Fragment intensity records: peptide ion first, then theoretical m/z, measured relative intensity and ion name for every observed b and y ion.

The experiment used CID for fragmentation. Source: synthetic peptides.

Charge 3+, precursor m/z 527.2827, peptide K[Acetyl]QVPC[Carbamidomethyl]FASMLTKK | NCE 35
188.631	20	y3(2+)
245.173	30	y4(2+)
275.208	20	y2
299.171	260	b2
310.694	20	y5(2+)
328.165	50	b5(2+)
354.210	70	y6(2+)
376.255	140	y3
389.728	130	y7(2+)
398.240	280	b3
401.699	130	b6(2+)
437.218	140	b7(2+)
463.262	120	y8(2+)
480.734	70	b8(2+)
489.340	150	y4
495.293	80	b4
543.278	60	y9(2+)
546.254	10	b9(2+)
591.804	779	y10(2+)
602.796	30	b10(2+)
620.380	180	y5
641.338	999	y11(2+)
653.320	30	b11(2+)
655.323	280	b5
705.368	170	y12(2+)
707.412	500	y6
717.368	50	b12(2+)
778.449	200	y7
802.392	150	b6
873.429	90	b7
925.518	150	y8
960.461	40	b8
1182.601	20	y10
1204.585	20	b10
1305.633	10	b11

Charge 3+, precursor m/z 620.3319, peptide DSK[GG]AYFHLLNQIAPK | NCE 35
203.066	11	b2
244.166	148	y2
315.203	79	y3
392.240	11	y7(2+)
413.690	23	b6(2+)
428.287	57	y4
445.204	136	b3
448.782	34	y8(2+)
482.220	57	b7(2+)
516.241	79	b4
517.311	148	y9(2+)
538.762	79	b8(2+)
556.345	68	y5
590.846	159	y10(2+)
595.304	341	b9(2+)
652.325	45	b10(2+)
670.388	261	y6
672.377	307	y11(2+)
679.305	79	b5
707.896	999	y12(2+)
716.354	79	b11(2+)
772.896	102	b12(2+)
783.472	204	y7
808.415	148	b13(2+)
826.373	23	b6
828.965	272	y13(2+)
856.941	23	b14(2+)
872.481	23	y14(2+)
896.556	91	y8

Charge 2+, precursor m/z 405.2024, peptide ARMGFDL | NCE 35
132.102	240	y1
228.146	160	b2
247.129	350	y2
339.655	310	b6(2+)
359.186	80	b3
369.684	40	y6(2+)
394.197	80	y3
416.207	50	b4
451.219	60	y4
563.276	360	b5
582.259	260	y5
678.303	999	b6

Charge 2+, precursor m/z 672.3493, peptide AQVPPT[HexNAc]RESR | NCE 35
200.103	90	b2
262.151	629	y2
299.171	50	b3
391.194	10	y3
474.741	70	y6(2+)
523.267	999	y7(2+)
547.295	90	y4
572.801	290	y8(2+)
851.422	40	y5
948.474	50	y6
953.505	20	b7
1045.527	310	y7
1082.548	649	b8
1144.596	20	y8
1169.580	110	b9

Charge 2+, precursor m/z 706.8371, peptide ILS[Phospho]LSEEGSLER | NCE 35
227.175	130	b2
304.162	150	y2
345.674	30	y6(2+)
394.174	230	b3
410.196	80	y7(2+)
417.246	150	y3
453.712	60	y8(2+)
504.278	280	y4
507.258	20	b4
510.254	40	y9(2+)
561.299	739	y5
593.753	290	y10(2+)
594.290	130	b5
650.295	380	y11(2+)
690.342	659	y6
723.332	30	b6
819.384	450	y7
852.375	80	b7
906.416	999	y8
909.396	60	b8
996.429	30	b9
1019.500	300	y9
1109.513	30	b10
1186.499	629	y10
1238.555	70	b11
1299.583	10	y11

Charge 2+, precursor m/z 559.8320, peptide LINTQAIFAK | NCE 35
218.150	20	y2
227.175	190	b2
341.218	50	b3
365.218	130	y3
389.727	10	y7(2+)
442.266	50	b4
446.748	170	y8(2+)
478.302	50	y4
503.290	120	y9(2+)
549.340	90	y5
570.325	10	b5
641.362	20	b6
677.398	170	y6
754.446	50	b7
778.446	190	y7
892.489	999	y8
901.514	30	b8
972.551	40	b9
1005.573	20	y9

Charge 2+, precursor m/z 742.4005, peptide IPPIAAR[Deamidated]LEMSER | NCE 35
308.197	80	b3
391.194	60	y3
421.281	20	b4
492.318	30	b5
522.234	60	y4
532.264	10	y9(2+)
563.355	20	b6
637.332	80	y11(2+)
651.277	80	y5
655.345	20	b12(2+)
685.858	300	y12(2+)
720.440	999	b7
764.361	60	y6
833.524	140	b8
921.446	10	y7
962.567	200	b9
992.483	50	y8
1063.520	60	y9
1093.607	20	b10
1176.604	170	y10
1180.639	10	b11
1273.657	130	y11
1309.682	10	b12

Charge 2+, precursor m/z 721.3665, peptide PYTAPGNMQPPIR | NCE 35
261.123	60	b2
362.171	90	b3
433.208	150	b4
482.309	290	y4
505.266	150	y9(2+)
530.261	20	b5
540.785	50	y10(2+)
591.308	80	y11(2+)
610.367	70	y5
672.840	30	y12(2+)
701.325	10	b7
741.408	60	y6
832.366	20	b8
855.451	20	y7
912.472	40	y8
960.424	120	b9
1009.525	999	y9
1080.562	100	y10
1181.609	130	y11
1267.614	20	b12

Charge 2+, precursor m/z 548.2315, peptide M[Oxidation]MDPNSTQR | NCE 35
175.119	60	y1
279.083	290	b2
303.178	40	y2
351.680	30	y6(2+)
394.110	529	b3
404.225	60	y3
474.714	20	y8(2+)
491.257	80	y4
605.300	80	y5
692.238	20	b6
702.353	999	y6
793.286	10	b7
817.380	509	y7
921.344	30	b8
948.420	20	y8

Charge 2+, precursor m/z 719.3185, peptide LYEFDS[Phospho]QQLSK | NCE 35
234.145	250	y2
277.155	619	b2
302.177	50	y5(2+)
347.229	360	y3
385.676	80	y6(2+)
406.197	460	b3
443.189	110	y7(2+)
475.287	390	y4
516.724	60	y8(2+)
553.266	230	b4
581.245	310	y9(2+)
603.346	300	y5
662.776	999	y10(2+)
668.293	509	b5
770.344	509	y6
835.291	60	b6
885.371	559	y7
963.350	60	b7
1032.440	889	y8
1091.408	120	b8
1161.482	569	y9
1204.492	220	b9
1291.524	100	b10

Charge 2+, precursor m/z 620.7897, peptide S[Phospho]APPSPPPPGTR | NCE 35
239.043	20	b2
276.167	20	y2
336.096	20	b3
361.203	20	y7(2+)
404.719	70	y8(2+)
430.241	40	y4
453.246	20	y9(2+)
501.772	999	y10(2+)
520.180	300	b5
527.294	100	y5
714.286	20	b7
721.399	719	y7
905.484	70	y9
1066.460	10	b11

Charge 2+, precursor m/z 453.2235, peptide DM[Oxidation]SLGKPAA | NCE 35
161.092	143	y2
258.145	321	y3
263.070	464	b2
324.655	36	b6(2+)
350.102	963	b3
373.181	214	b7(2+)
386.240	928	y4
395.710	178	y8(2+)
408.700	963	b8(2+)
443.261	820	y5
463.186	107	b4
520.207	107	b5
556.345	285	y6
643.377	999	y7
648.302	214	b6
816.392	71	b8

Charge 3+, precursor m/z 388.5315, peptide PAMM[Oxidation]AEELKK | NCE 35
147.113	158	y1
169.097	158	b2
194.650	131	y3(2+)
259.171	158	y4(2+)
275.208	79	y2
300.138	158	b3
323.692	131	y5(2+)
359.211	79	y6(2+)
432.728	53	y7(2+)
447.173	342	b4
498.249	789	y8(2+)
509.241	53	b9(2+)
517.334	605	y4
518.210	868	b5
533.767	999	y9(2+)
646.377	131	y5
647.253	210	b6
717.414	79	y6
776.295	79	b7
889.379	53	b8